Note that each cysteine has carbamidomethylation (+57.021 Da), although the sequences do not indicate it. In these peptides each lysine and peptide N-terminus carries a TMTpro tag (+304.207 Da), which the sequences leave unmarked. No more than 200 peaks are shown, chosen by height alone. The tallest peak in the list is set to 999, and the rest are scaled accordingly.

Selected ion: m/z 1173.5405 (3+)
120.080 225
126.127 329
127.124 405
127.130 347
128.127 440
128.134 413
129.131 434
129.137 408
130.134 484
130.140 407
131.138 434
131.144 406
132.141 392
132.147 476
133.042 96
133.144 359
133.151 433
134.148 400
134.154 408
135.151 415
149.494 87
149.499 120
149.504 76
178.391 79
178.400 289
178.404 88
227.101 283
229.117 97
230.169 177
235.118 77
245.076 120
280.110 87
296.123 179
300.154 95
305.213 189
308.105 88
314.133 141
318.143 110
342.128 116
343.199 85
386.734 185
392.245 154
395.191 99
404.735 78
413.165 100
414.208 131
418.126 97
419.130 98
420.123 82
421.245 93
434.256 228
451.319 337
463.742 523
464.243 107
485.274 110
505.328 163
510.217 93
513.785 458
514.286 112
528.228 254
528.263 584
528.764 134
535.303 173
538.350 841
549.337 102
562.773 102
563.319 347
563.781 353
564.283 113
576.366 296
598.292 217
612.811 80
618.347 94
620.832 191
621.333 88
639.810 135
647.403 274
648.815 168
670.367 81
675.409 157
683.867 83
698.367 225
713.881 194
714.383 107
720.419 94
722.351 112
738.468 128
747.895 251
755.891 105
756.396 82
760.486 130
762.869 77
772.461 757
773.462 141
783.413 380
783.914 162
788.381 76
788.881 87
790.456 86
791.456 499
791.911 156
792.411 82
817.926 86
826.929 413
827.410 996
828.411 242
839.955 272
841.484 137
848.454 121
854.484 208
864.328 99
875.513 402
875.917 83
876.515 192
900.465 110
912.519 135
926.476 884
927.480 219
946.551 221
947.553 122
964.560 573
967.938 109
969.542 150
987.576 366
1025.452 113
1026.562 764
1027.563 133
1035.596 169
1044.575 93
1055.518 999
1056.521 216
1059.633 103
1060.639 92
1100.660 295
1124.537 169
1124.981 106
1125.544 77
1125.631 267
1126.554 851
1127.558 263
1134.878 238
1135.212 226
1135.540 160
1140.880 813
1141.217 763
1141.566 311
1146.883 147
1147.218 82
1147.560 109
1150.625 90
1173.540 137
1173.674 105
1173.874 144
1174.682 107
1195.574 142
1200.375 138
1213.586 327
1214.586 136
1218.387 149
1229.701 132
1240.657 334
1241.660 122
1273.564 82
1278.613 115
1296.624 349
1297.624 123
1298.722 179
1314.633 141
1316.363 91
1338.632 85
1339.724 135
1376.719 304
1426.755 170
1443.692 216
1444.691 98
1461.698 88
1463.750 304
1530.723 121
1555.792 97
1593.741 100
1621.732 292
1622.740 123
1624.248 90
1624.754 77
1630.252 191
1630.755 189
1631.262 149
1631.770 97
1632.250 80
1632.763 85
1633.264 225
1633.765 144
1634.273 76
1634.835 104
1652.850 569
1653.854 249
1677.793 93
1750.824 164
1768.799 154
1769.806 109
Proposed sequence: ETYEVEASTFCFPESVDVGGAS(ph)PHSK 0.90
Chemical formula: C139[13C]14H231N32[15N]4O54PS
Calculated mass: 3517.6246 Da
Error: -7.1 ppm
Explained intensity: 62%
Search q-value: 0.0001
Protein: Cerebral cavernous malformations 2 protein (CCM2, Q9BSQ5)
Species: Homo sapiens
Precursor neutral mass: 3517.600 Da
Fragment annotation: 451.32 y1, 538.35 y2, 675.41 y3, 772.46 y4, 386.73 y4^2, 1124.54 y8, 562.77 y8^2, 1338.63 y10, 762.87 y12^2, 1750.82 y14, 875.92 y14^2, 434.26 b1, 535.30 b2, 698.37 b3, 827.41 b4, 926.48 b5, 1055.52 b6, 1126.55 b7, 1213.59 b8, 1314.63 b9, 1461.70 b10, 1621.73 b11, 1768.80 b12, 841.48 y5-H3PO4, 421.25 y5-H3PO4^2, 912.52 y6-H3PO4, 969.54 y7-H3PO4, 485.27 y7-H3PO4^2, 1026.56 y8-H3PO4, 513.79 y8-H3PO4^2, 1125.63 y9-H3PO4, 563.32 y9-H3PO4^2, 1240.66 y10-H3PO4, 620.83 y10-H3PO4^2, 1339.72 y11-H3PO4, 1426.76 y12-H3PO4, 713.88 y12-H3PO4^2, 1555.79 y13-H3PO4, 1652.85 y14-H3PO4, 826.93 y14-H3PO4^2, 900.47 y15-H3PO4^2, 1195.57 b8-H2O, 1296.62 b9-H2O, 1443.69 b10-H2O, 670.37 a3, 1593.74 a11, 1140.88 prec-H3PO4^3, 1173.54 prec^3, 227.10 int PE, 229.12 int EV, 235.12 int PH, 280.11 int FC-CO, 296.12 int PES-H2O, 300.15 int VEA, 308.11 int FC, 314.13 int PES, 528.23 int PESVD, 120.08 immonium F, 133.04 immonium C(cam), 305.21 cleaved tag, 126.13 tag reporter, 127.12 tag reporter, 127.13 tag reporter, 128.13 tag reporter, 128.13 tag reporter, 129.13 tag reporter, 129.14 tag reporter, 130.13 tag reporter, 130.14 tag reporter, 131.14 tag reporter, 131.14 tag reporter, 132.14 tag reporter, 132.15 tag reporter, 133.14 tag reporter, 133.15 tag reporter, 134.15 tag reporter, 134.15 tag reporter, 135.15 tag reporter, 514.29 y8-H3PO4^2 13C, 621.33 y10-H3PO4^2 13C, 714.38 y12-H3PO4^2 13C, 773.46 y4 13C, 828.41 b4 13C, 927.48 b5 13C, 1027.56 y8-H3PO4 13C, 1056.52 b6 13C, 1125.54 y8 13C, 1127.56 b7 13C, 1141.22 prec-H3PO4^3 13C, 1173.87 prec^3 13C, 1214.59 b8 13C, 1241.66 y10-H3PO4 13C, 1297.62 b9-H2O 13C, 1444.69 b10-H2O 13C, 1622.74 b11 13C, 1653.85 y14-H3PO4 13C, 1769.81 b12 13C

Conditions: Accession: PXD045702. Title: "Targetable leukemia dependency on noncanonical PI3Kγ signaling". The sample comes from Homo sapiens. Recorded for this sample: extract: phosphopeptide enrichment (Fe-NTA). Protease for the digest: trypsin. MS/MS on Orbitrap Fusion Lumos, fragmentation by HCD.